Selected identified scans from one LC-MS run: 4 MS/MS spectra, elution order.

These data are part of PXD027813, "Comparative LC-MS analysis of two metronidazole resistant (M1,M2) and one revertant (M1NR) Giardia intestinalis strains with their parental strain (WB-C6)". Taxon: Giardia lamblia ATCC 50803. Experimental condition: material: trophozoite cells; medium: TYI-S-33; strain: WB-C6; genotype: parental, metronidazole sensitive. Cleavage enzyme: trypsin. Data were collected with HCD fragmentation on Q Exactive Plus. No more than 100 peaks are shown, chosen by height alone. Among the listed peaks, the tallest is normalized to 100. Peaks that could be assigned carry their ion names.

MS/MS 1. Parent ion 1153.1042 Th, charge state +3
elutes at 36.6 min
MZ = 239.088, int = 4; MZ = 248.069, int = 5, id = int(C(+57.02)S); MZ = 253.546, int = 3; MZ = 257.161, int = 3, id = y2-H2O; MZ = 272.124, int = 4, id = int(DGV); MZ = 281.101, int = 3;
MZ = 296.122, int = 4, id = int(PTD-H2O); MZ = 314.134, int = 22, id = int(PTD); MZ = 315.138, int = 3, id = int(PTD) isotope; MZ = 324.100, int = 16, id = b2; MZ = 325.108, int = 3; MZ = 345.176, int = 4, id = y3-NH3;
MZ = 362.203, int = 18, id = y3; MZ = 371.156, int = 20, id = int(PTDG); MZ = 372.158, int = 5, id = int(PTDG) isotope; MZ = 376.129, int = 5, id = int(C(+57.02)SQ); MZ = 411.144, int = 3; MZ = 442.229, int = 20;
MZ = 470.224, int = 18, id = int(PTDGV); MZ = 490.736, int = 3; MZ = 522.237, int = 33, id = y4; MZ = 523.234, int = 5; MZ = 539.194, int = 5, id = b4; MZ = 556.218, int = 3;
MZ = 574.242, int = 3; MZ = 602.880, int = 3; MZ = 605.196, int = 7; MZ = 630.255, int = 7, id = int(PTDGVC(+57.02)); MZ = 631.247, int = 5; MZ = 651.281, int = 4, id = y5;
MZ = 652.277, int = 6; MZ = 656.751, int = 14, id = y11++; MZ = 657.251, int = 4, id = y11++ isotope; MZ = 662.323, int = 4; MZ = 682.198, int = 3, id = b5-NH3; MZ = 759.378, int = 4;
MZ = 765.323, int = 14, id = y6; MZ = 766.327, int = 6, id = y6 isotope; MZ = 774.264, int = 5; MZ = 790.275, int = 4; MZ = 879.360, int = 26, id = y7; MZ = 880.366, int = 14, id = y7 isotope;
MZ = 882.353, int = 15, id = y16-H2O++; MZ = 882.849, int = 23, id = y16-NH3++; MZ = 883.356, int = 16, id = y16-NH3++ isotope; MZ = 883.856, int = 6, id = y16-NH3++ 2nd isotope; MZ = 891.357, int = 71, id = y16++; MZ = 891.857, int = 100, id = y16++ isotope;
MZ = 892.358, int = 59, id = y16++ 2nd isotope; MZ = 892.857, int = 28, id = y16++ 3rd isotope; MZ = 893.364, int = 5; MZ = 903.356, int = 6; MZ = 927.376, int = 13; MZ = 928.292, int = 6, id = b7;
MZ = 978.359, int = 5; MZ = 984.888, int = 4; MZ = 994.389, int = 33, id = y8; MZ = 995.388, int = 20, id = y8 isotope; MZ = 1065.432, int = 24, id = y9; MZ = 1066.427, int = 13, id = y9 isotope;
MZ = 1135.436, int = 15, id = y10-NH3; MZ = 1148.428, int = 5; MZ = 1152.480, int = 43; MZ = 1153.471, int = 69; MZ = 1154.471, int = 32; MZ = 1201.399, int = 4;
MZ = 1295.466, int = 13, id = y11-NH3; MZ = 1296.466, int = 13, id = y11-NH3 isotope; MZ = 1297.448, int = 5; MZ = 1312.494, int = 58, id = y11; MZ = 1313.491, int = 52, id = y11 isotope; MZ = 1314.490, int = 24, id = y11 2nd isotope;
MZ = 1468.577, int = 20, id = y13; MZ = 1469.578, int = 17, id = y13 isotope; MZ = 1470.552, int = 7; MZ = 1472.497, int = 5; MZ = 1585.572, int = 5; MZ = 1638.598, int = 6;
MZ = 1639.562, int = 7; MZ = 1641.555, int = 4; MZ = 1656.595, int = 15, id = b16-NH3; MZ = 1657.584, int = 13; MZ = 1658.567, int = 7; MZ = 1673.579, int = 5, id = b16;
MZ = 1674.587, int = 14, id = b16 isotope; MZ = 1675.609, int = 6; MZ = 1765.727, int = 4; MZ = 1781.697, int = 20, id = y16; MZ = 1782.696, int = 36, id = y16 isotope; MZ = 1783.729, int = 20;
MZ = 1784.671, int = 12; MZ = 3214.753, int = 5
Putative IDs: {"YC(+57.02)SQC(+57.02)NDTGNSNSGGAPTDGVC(+57.02)SADNNEC(+57.02)SQK via the M+3 peak": "85%", "anything else": "15%"}
Modifications: carbamidomethylation on C2, carbamidomethylation on C5, carbamidomethylation on C22 and carbamidomethylation on C29
Protein match: VSP (GL50803_00137707, A8BBH5)
Position in protein: 47-78
Residues the ladder does not order: Y1-C2, S3-Q4, C5-D7, T8-A16, P17-D19, G20-V21, C22-S23, S30-K32

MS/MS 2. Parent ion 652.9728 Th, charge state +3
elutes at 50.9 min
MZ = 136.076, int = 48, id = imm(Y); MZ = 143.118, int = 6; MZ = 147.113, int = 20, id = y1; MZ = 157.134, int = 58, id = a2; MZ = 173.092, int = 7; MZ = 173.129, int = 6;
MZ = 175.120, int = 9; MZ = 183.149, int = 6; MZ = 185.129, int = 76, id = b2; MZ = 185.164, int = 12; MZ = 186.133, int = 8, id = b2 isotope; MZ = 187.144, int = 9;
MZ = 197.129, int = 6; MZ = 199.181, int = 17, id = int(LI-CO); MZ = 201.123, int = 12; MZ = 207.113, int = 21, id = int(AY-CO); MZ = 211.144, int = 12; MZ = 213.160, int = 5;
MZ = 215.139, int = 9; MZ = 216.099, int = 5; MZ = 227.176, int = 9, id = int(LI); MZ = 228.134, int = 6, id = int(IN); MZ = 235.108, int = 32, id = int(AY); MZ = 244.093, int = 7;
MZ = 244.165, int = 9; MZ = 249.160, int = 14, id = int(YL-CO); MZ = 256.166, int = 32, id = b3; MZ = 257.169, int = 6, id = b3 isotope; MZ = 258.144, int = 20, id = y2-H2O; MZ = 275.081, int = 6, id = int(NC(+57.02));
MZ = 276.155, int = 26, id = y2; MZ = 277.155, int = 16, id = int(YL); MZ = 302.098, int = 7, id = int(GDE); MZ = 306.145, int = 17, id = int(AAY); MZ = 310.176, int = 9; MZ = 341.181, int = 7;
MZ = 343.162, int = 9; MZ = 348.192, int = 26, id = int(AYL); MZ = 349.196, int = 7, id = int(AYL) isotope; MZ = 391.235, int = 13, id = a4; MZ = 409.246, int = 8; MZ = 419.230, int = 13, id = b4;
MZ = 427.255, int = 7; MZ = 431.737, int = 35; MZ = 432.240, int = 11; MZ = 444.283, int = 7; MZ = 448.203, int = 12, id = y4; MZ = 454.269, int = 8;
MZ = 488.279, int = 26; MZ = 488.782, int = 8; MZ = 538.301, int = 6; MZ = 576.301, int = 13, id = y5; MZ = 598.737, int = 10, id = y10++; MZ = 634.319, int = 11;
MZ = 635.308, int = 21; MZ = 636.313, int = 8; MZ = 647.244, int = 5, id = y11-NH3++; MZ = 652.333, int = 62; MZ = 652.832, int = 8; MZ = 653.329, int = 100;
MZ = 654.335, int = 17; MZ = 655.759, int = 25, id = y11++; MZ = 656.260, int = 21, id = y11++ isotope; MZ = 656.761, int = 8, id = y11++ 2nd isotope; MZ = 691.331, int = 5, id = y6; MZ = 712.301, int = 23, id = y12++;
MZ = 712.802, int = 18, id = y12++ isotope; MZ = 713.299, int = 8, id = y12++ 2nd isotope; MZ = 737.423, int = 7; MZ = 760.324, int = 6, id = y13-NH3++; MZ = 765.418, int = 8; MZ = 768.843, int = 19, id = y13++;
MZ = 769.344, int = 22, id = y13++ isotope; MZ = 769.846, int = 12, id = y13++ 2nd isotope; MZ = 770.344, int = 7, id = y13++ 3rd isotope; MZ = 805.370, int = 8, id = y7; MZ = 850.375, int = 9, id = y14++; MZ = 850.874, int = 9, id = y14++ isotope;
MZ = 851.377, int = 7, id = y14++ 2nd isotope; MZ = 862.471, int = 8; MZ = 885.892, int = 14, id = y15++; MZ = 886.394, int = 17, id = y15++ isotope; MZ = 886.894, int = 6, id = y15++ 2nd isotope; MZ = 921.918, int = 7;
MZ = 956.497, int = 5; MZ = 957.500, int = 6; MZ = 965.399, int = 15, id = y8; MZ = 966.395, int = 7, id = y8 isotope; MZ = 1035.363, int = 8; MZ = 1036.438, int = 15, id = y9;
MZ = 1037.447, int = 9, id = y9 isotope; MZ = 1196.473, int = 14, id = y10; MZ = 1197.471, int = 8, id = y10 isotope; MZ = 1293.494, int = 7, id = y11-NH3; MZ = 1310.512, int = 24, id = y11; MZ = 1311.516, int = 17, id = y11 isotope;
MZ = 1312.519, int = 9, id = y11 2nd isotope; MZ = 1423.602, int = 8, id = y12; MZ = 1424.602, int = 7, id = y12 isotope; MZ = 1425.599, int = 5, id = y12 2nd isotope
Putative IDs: {"LAAYLINC(+57.02)AC(+57.02)NDKGDEK via the M+2 peak": "99%"}
Modifications: carbamidomethylation on C8 and carbamidomethylation on C10
Residues the ladder does not order: L1-A2, G14-D15

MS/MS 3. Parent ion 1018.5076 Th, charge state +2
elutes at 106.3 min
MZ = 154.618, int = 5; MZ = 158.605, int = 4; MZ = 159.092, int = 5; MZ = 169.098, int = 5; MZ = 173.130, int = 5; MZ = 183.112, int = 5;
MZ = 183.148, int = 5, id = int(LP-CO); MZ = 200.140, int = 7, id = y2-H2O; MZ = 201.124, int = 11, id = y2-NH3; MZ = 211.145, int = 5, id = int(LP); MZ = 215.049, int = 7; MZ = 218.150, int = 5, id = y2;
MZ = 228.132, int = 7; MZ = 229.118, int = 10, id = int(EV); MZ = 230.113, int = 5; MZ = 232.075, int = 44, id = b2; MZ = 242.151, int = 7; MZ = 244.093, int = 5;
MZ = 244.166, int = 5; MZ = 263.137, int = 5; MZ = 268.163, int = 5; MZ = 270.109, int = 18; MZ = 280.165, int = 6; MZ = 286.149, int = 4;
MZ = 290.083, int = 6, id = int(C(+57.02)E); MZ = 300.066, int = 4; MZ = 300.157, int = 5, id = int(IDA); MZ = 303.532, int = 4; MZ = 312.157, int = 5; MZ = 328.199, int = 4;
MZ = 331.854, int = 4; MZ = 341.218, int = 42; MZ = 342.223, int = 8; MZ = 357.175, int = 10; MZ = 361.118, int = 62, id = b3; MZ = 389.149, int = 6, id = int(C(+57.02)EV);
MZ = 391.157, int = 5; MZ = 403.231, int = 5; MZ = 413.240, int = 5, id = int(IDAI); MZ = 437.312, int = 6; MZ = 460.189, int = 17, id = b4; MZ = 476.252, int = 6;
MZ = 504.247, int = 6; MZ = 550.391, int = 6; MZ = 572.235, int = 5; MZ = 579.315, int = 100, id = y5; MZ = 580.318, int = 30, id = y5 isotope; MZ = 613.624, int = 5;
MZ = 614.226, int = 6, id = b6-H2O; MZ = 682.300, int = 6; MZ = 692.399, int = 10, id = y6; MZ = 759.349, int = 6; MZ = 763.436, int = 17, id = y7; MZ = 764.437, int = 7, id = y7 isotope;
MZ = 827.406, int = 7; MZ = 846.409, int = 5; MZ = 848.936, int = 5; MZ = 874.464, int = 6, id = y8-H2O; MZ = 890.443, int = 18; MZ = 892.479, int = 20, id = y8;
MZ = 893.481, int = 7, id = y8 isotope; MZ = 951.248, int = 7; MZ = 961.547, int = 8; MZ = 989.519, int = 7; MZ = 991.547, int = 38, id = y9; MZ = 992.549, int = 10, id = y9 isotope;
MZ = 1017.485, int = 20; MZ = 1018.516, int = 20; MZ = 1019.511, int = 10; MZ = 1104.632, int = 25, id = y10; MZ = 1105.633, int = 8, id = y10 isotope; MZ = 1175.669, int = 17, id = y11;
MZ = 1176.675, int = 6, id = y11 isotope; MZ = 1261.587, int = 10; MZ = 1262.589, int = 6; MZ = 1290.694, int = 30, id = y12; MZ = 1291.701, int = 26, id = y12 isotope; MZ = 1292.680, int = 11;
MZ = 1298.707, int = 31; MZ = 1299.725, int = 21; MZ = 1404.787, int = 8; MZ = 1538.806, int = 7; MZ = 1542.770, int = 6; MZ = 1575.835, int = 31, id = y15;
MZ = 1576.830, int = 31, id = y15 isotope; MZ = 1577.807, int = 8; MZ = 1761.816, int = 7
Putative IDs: {"AC(+57.02)EVGDIDAIVEALPTYAK via the M+1 peak": "99%"}
Modifications: carbamidomethylation on C2
Protein match: Ankyrin repeat protein 1 (GL50803_0017053, A8BNS7)
Position in protein: 12-30
Residues the ladder does not order: A1-C2, G5-I7, P15-Y17, A18-K19

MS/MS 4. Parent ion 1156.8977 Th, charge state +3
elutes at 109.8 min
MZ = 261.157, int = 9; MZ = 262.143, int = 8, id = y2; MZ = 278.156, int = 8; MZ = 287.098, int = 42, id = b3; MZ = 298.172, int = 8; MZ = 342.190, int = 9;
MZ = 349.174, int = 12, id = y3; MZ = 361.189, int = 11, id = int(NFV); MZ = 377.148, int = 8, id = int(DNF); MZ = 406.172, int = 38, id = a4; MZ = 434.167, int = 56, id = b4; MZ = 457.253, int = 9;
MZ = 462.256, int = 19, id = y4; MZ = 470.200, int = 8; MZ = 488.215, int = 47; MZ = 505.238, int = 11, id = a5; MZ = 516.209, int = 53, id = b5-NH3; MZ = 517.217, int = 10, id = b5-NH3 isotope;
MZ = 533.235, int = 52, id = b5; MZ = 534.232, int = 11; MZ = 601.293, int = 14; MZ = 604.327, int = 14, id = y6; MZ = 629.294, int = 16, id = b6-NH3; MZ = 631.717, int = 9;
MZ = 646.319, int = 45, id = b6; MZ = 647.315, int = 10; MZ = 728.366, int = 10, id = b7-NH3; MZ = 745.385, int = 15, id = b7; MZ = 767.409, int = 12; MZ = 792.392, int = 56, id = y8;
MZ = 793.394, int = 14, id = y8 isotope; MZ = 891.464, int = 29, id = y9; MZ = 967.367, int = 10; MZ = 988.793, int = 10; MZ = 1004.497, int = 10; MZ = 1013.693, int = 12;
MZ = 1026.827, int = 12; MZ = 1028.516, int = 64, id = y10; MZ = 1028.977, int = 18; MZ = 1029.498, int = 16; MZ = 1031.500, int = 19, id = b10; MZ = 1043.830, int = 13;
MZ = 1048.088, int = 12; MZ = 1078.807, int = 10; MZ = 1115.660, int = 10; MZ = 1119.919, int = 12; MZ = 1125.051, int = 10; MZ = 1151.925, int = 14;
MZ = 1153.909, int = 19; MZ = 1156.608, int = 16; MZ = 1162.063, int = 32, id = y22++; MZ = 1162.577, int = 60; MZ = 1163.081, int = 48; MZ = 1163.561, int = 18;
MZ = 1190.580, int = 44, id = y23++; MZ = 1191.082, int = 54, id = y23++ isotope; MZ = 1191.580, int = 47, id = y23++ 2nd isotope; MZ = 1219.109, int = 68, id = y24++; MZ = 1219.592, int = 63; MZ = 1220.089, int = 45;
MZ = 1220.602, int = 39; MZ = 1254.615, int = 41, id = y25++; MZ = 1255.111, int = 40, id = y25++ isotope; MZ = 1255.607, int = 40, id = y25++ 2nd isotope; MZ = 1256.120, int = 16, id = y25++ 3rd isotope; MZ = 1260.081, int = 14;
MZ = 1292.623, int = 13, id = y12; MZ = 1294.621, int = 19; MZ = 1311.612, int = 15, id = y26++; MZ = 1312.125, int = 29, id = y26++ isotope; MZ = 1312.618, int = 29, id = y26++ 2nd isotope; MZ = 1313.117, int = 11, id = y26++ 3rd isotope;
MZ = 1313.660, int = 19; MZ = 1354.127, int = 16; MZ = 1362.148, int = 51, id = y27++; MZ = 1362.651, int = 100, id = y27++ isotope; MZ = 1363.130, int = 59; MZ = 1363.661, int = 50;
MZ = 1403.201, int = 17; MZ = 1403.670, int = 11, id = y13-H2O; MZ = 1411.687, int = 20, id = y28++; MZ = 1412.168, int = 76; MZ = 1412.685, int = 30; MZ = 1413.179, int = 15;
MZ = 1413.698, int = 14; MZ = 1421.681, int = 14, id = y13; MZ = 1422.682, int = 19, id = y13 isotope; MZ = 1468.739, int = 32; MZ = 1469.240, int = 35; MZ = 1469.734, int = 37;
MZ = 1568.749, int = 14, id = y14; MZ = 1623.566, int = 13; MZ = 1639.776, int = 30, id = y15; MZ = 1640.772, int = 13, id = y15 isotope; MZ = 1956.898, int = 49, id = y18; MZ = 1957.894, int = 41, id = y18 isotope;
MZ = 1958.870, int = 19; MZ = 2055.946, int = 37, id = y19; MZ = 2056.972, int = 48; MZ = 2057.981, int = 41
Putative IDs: {"GDNFVIVTNAGGPGIVTTDAFETYHVGMAALSDK via the M+1 peak": "98%"}
Modifications: none
Protein match: Acetyl-CoA synthetase (GL50803_0013608, A0A644F3U0)
Position in protein: 296-329
Residues the ladder does not order: G1-N3, P13-I15, T17-D19, T23-Y24, G27-M28, D33-K34